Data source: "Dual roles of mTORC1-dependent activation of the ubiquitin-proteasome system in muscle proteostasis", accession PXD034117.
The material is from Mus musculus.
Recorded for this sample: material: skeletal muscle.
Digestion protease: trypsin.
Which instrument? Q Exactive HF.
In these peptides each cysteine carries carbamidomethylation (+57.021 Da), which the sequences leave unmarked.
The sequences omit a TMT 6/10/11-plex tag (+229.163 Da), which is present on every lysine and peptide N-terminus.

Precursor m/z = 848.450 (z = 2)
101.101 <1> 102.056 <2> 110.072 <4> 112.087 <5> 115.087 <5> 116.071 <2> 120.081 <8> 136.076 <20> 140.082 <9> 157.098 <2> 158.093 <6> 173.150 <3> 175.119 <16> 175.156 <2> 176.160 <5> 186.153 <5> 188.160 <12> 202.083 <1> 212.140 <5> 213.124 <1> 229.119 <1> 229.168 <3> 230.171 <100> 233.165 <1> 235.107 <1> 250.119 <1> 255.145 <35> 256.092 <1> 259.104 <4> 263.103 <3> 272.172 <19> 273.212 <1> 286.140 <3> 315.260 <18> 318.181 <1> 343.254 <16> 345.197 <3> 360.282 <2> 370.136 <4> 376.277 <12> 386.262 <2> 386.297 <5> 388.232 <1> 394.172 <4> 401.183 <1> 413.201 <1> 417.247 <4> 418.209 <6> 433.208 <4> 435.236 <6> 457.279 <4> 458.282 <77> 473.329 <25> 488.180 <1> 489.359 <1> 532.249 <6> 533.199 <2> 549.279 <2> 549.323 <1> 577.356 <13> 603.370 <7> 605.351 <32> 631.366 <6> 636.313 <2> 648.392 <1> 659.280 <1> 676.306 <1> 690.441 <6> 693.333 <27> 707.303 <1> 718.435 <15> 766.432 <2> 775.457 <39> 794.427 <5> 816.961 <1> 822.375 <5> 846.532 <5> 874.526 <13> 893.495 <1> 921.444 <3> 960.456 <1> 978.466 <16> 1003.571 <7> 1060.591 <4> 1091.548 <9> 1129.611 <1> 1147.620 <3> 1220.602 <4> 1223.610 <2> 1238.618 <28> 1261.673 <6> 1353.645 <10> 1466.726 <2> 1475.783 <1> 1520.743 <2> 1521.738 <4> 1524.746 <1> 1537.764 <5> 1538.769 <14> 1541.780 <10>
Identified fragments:
  102.056 imm(E)
  112.087 imm(R-NH3)
  120.081 imm(F)
  136.076 imm(Y)
  157.098 int. GV
  158.093 y(1)-NH3
  175.119 y(1)
  202.083 int. SN
  229.119 int. VE
  230.171 tag ion
  235.107 int. DF-CO
  255.145 y(2)-NH3
  259.104 int. GSN
  263.103 int. DF
  272.172 y(2)
  286.140 int. GVE
  315.260 a(1)
  318.181 int. FIG
  343.254 b(1)
  417.247 int. FIGV
  418.209 y(3)-NH3
  433.208 int. DFIG
  435.236 y(3)
  458.282 b(2)
  532.249 y(4)-NH3
  549.279 y(4)
  577.356 a(3)
  605.351 b(3)
  636.313 y(5)
  676.306 y(6)-NH3
  690.441 a(4)
  693.333 y(6)
  718.435 b(4)
  775.457 b(5)
  822.375 y(7)
  846.532 a(6)
  874.526 b(6)
  921.444 y(8)
  960.456 y(9)-H2O
  978.466 y(9)
  1003.571 b(7)
  1060.591 b(8)
  1091.548 y(10)
  1129.611 b(9)-H2O
  1147.620 b(9)
  1220.602 y(11)-H2O
  1238.618 y(11)
  1261.673 b(10)
  1353.645 y(12)
Peptide: LDFIGVEGSNYPR (prob. 0.99)
Modifications: only the fixed ones | Chemical formula: C74[13C]4H119N18[15N]O23 | Cleavages seen: 12 of 12 | Taxon: Mus musculus | Neutral mass: 1694.885 Da